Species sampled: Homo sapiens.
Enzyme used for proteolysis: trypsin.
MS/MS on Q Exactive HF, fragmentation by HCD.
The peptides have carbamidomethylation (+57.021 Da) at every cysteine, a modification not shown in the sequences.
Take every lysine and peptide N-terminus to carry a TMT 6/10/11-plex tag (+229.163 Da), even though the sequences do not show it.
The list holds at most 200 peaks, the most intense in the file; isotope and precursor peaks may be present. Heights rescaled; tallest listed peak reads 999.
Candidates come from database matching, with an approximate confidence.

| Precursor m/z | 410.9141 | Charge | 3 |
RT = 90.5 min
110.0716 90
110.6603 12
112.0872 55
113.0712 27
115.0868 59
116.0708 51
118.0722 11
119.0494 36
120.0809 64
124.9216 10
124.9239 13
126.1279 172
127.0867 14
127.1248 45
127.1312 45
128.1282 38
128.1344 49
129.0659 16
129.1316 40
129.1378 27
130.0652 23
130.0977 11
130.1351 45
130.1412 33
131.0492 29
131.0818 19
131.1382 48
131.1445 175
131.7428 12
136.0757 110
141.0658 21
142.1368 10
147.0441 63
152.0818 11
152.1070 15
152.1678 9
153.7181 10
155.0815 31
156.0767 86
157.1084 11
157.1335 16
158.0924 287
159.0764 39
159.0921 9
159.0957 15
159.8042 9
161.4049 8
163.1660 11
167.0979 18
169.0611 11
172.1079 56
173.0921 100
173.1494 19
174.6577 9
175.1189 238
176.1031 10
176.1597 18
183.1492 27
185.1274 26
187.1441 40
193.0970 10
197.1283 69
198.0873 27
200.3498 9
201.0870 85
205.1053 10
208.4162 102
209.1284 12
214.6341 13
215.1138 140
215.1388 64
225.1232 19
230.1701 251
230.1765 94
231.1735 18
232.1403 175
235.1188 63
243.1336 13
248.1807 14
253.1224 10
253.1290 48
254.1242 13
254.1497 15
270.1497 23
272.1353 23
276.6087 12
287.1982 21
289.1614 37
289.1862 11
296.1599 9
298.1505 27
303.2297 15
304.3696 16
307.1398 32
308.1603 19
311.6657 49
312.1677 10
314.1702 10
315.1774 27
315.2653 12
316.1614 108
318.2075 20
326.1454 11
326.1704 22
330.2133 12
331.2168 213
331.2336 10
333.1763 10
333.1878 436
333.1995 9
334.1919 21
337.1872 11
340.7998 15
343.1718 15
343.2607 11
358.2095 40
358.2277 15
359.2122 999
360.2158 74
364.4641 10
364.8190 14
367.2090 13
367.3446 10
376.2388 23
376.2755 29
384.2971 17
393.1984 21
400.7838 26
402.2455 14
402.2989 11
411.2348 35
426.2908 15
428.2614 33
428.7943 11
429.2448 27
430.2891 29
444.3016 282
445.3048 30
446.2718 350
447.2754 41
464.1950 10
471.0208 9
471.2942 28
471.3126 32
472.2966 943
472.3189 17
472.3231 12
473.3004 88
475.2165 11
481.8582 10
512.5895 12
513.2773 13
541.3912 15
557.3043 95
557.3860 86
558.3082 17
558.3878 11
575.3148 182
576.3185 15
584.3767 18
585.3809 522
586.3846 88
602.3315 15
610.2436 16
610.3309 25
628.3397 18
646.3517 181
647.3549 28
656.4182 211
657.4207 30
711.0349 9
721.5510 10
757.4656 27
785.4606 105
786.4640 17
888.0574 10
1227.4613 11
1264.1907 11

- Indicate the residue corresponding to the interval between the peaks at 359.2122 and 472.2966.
  A difference of 113.0844 is observed; it matches leucine or isoleucine (L/I), residue mass 113.0841.

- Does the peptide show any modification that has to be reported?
  No, nothing to report.

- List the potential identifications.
  * EILAELTGR (prob. 0.99)

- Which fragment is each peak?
  y1	175.12
y2	232.14
y3	333.19
y3^2	167.10
y4	446.27
y5	575.31
y6	646.35
b1	359.21
b2	472.30
b3	585.38
b4	656.42
b5	785.46
y1-H2O	157.11
y1-NH3	158.09
y2-NH3	215.11
y3-H2O	315.18
y3-NH3	316.16
y4-H2O	428.26
y4-NH3	429.24
y4-H2O^2	214.63
y5-H2O	557.30
y6-H2O	628.34
a1	331.22
a2	444.30
a3	557.39
a5	757.47
int TG-CO	131.08
int TG-H2O	141.07
int LA-CO	157.13
int TG	159.08
int AE-CO	173.09
int LA	185.13
int LT-CO	187.14
int LT-H2O	197.13
int AE	201.09
int LT	215.14
int EL-H2O	225.12
int EL	243.13
int LAE-H2O	296.16
int LAE	314.17
imm R-NH3	112.09
cleaved tag	230.17
tag reporter	126.13
tag reporter	127.12
tag reporter	127.13
tag reporter	128.13
tag reporter	128.13
tag reporter	129.13
tag reporter	129.14
tag reporter	130.14
tag reporter	130.14
tag reporter	131.14
tag reporter	131.14
y1-NH3+i	159.10
cleaved tag+i	231.17
y3+i	334.19
b1+i	360.22
a2+i	445.30
y4+i	447.28
b2+i	473.30
y5-H2O+i	558.31
a3+i	558.39
y5+i	576.32
b3+i	586.38
y6+i	647.35
b4+i	657.42
b5+i	786.46

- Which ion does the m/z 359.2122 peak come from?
  Ion: b1. m/z: 359.2122. Corresponds to the first residue (E), charge 1+.